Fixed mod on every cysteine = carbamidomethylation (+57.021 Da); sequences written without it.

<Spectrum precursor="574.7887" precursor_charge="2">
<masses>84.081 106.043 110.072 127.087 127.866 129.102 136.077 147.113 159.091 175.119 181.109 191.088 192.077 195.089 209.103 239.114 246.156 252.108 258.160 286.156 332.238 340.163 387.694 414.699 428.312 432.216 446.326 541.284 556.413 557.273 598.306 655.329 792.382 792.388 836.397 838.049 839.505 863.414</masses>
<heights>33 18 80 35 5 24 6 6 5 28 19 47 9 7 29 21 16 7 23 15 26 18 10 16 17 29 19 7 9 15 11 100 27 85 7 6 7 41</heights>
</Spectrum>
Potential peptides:
1. VWAHGGHSAAR - 99%
Modifications: none
Formula: C50H73N19O13
Error: -0.6 ppm
Organism: Streptomyces rimosus
Residues the ladder does not order: V1-W2, H7-A9
Marked peaks: 110.07 [imm. H], 159.09 [imm. W], 175.12 [y1+], 181.11 [int(AH-CO)], 195.09 [int(HG)], 209.10 [int(AH)], 246.16 [y2+], 252.11 [int(HGG)], 258.16 [a2+], 286.16 [b2+], 387.69 [y8-H2O++], 432.22 [y9++], 541.28 [y5+], 598.31 [y6+], 655.33 [y7+], 792.39 [y8+]

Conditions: This sample is of Streptomyces rimosus subsp. rimosus origin. Enzyme used for proteolysis: trypsin. Instrument for these spectra: Q Exactive HF. Where isotope peaks gave a fragment's charge, it was converted to its singly charged m/z.